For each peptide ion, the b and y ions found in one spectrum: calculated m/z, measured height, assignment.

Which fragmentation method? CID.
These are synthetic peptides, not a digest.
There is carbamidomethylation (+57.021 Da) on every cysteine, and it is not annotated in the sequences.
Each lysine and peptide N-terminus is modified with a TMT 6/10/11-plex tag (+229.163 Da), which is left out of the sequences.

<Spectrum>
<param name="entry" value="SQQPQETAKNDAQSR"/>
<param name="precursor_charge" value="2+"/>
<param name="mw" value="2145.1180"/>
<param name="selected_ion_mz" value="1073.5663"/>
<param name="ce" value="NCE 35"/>
<mz_values>317.202 390.210 445.261 461.247 559.809 573.319 576.274 610.333 670.372 674.855 690.317 728.912 738.884 785.933 787.410 798.431 843.447 851.440 878.965 915.469 927.473 942.994 986.510 1028.521 1047.574 1099.558 1118.612 1219.659 1348.702 1456.816 1476.760 1570.859 1573.813 1685.886 1701.872 1756.923 1829.930 1884.982 1972.014</mz_values>
<intensity_values>50 30 210 979 10 669 70 40 20 30 140 50 20 20 310 120 340 30 40 70 380 110 240 110 210 50 180 440 100 140 40 100 889 999 70 30 20 30 120</intensity_values>
<ann>"b1" "y3" "b2" "y4" "y8(2+)" "b3" "y5" "y9(2+)" "b4" "y10(2+)" "y6" "b9(2+)" "y11(2+)" "b10(2+)" "y12(2+)" "b5" "b11(2+)" "y13(2+)" "b12(2+)" "y14(2+)" "b6" "b13(2+)" "b14(2+)" "b7" "y7" "b8" "y8" "y9" "y10" "b9" "y11" "b10" "y12" "b11" "y13" "b12" "y14" "b13" "b14"</ann>
</Spectrum>

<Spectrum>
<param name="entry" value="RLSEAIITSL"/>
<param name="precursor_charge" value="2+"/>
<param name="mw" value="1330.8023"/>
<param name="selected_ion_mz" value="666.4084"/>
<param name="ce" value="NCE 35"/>
<mz_values>219.134 320.182 386.271 393.737 433.266 450.279 499.355 506.821 546.350 557.345 586.387 600.861 617.387 715.430 786.467 899.551 1012.635 1113.683 1200.715</mz_values>
<intensity_values>70 50 30 210 20 649 30 959 10 999 170 779 30 110 170 569 559 140 20</intensity_values>
<ann>"y2" "y3" "b1" "b5(2+)" "y4" "b6(2+)" "b2" "b7(2+)" "y5" "b8(2+)" "b3" "b9(2+)" "y6" "b4" "b5" "b6" "b7" "b8" "b9"</ann>
</Spectrum>

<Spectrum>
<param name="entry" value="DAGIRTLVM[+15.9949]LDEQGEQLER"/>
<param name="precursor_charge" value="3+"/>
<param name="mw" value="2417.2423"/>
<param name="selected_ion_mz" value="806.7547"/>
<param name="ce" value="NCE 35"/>
<mz_values>345.197 528.324 545.304 715.897 731.368 780.419 844.448 859.427 937.480 988.469 1002.015 1037.533 1103.496 1122.573</mz_values>
<intensity_values>143 285 285 999 285 571 143 285 285 856 143 285 143 285</intensity_values>
<ann>"b1" "b8(2+)" "y4" "b11(2+)" "y6" "b12(2+)" "b13(2+)" "y7" "b15(2+)" "y8" "y17(2+)" "y18(2+)" "y9" "b18(2+)"</ann>
</Spectrum>

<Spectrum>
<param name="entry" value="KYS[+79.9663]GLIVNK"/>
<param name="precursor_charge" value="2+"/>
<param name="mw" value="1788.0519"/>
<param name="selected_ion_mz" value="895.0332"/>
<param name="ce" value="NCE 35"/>
<mz_values>376.276 490.319 587.428 589.387 601.823 702.471 707.399 750.491 815.555 872.577 1039.575 1087.595 1200.679 1202.638 1299.748 1413.791</mz_values>
<intensity_values>90 140 170 190 20 130 999 120 80 460 40 60 130 60 100 50</intensity_values>
<ann>"y1" "y2" "b1" "y3" "y8(2+)" "y4" "b8(2+)" "b2" "y5" "y6" "y7" "b5" "b6" "y8" "b7" "b8"</ann>
</Spectrum>

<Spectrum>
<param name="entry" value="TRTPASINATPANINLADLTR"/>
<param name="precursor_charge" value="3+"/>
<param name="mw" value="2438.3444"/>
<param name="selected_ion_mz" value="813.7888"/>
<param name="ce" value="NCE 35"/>
<mz_values>276.167 331.218 343.213 378.732 389.251 422.248 458.267 487.319 504.278 515.288 535.811 550.807 571.330 575.315 588.367 599.333 621.854 649.857 670.380 685.375 685.419 688.399 705.899 742.397 756.457 762.920 798.939 802.442 819.462 842.455 843.489 876.484 877.973 915.526 926.500 933.026 956.573 968.544 977.024 1026.058 1029.569 1055.074 1070.616 1082.600 1100.606 1133.124 1141.653 1197.659 1242.700 1298.706 1369.743 1410.790 1483.786</mz_values>
<intensity_values>10 10 30 20 140 40 10 40 60 10 30 20 50 130 20 370 849 80 40 20 40 100 110 50 50 30 140 529 50 10 40 90 60 140 20 100 100 50 20 310 170 20 70 50 90 70 260 999 280 90 30 10 20</intensity_values>
<ann>"y2" "b1" "b4(2+)" "b5(2+)" "y3" "b6(2+)" "y8(2+)" "b2" "y4" "y9(2+)" "b8(2+)" "y10(2+)" "b9(2+)" "y5" "b3" "y11(2+)" "b10(2+)" "y12(2+)" "b11(2+)" "y13(2+)" "b4" "y6" "b12(2+)" "y14(2+)" "b5" "b13(2+)" "y15(2+)" "y7" "b14(2+)" "y16(2+)" "b6" "b15(2+)" "y17(2+)" "y8" "y18(2+)" "b16(2+)" "b7" "b17(2+)" "y19(2+)" "b18(2+)" "y9" "y20(2+)" "b8" "b19(2+)" "y10" "b20(2+)" "b9" "y11" "b10" "y12" "y13" "b12" "y14"</ann>
</Spectrum>

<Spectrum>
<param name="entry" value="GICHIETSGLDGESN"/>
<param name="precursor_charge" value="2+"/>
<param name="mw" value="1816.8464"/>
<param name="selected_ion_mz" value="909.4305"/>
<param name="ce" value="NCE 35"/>
<mz_values>349.135 400.276 521.184 560.306 592.800 629.781 634.268 649.342 691.289 697.365 706.856 735.366 766.338 778.321 799.888 810.449 843.404 879.369 939.492 1008.412 1040.540 1121.496 1127.572 1184.593 1297.677 1412.704</mz_values>
<intensity_values>32 48 97 64 161 32 48 193 145 322 999 274 113 403 838 370 596 193 226 16 97 16 193 81 242 161</intensity_values>
<ann>"y3" "b2" "y5" "b3" "b9(2+)" "y12(2+)" "y6" "b10(2+)" "y7" "b4" "b11(2+)" "b12(2+)" "y14(2+)" "y8" "b13(2+)" "b5" "b14(2+)" "y9" "b6" "y10" "b7" "y11" "b8" "b9" "b10" "b11"</ann>
</Spectrum>

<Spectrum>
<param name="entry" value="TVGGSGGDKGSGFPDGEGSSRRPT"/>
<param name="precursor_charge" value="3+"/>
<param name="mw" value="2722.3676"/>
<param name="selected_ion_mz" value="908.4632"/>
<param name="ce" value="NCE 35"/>
<mz_values>331.218 373.219 380.707 430.286 473.739 487.308 529.320 544.329 579.779 609.348 616.353 631.361 637.859 653.313 681.823 688.383 703.385 709.886 725.339 745.404 753.850 760.406 783.420 860.431 889.449 917.970 932.479 946.470 982.492 1011.002 1018.503 1047.014 1054.518 1061.497 1090.530 1098.034 1119.041 1147.552 1158.550 1176.085 1197.086 1217.689 1254.136 1274.710 1302.662 1362.640 1449.672 1565.832 1662.885 1777.912</mz_values>
<intensity_values>40 30 60 50 559 30 10 30 20 20 30 20 40 20 70 50 30 30 70 30 40 130 160 849 999 40 729 490 150 20 20 20 40 10 20 20 20 100 30 40 40 30 30 100 10 10 10 20 20 170</intensity_values>
<ann>"b1" "y3" "y7(2+)" "b2" "y9(2+)" "b3" "y4" "b4" "y11(2+)" "b9(2+)" "y5" "b5" "b10(2+)" "y12(2+)" "y13(2+)" "b6" "y6" "b12(2+)" "y14(2+)" "b7" "y15(2+)" "y7" "b13(2+)" "b8" "y8" "b16(2+)" "y16(2+)" "y9" "b17(2+)" "b18(2+)" "y18(2+)" "y19(2+)" "b19(2+)" "y10" "y20(2+)" "b20(2+)" "y21(2+)" "y22(2+)" "y11" "b21(2+)" "y23(2+)" "b9" "b22(2+)" "b10" "b23(2+)" "y13" "y14" "b13" "b14" "b15"</ann>
</Spectrum>

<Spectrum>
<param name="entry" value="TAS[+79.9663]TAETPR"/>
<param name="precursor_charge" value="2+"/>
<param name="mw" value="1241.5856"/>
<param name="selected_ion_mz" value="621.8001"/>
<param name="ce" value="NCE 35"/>
<mz_values>373.219 573.299 674.347 870.381</mz_values>
<intensity_values>20 999 20 20</intensity_values>
<ann>"y3" "y5" "y6" "b6"</ann>
</Spectrum>

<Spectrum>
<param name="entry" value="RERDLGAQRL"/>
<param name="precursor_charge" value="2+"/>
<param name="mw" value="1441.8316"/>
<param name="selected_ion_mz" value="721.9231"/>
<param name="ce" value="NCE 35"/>
<mz_values>386.271 515.314 544.320 578.325 656.376 657.404 671.415 772.431 786.442 928.532 1057.575 1155.643</mz_values>
<intensity_values>100 60 20 40 999 519 120 110 150 40 10 20</intensity_values>
<ann>"b1" "b2" "y5" "b8(2+)" "b9(2+)" "y6" "b3" "y7" "b4" "y8" "y9" "b8"</ann>
</Spectrum>

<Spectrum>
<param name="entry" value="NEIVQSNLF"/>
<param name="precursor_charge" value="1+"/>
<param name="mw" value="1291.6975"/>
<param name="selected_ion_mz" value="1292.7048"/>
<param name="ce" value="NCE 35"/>
<mz_values>473.256 586.340 685.408 813.467 900.499 1014.542 1127.626</mz_values>
<intensity_values>240 370 450 480 230 649 999</intensity_values>
<ann>"b2" "b3" "b4" "b5" "b6" "b7" "b8"</ann>
</Spectrum>

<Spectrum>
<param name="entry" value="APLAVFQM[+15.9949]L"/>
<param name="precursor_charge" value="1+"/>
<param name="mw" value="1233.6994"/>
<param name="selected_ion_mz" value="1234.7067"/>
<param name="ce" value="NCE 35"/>
<mz_values>398.260 407.196 511.344 554.264 582.381 653.333 681.450 724.370 828.518 934.507 956.577 1103.612</mz_values>
<intensity_values>20 10 210 100 549 120 889 20 629 689 999 370</intensity_values>
<ann>"b2" "y3" "b3" "y4" "b4" "y5" "b5" "y6" "b6" "y8" "b7" "b8"</ann>
</Spectrum>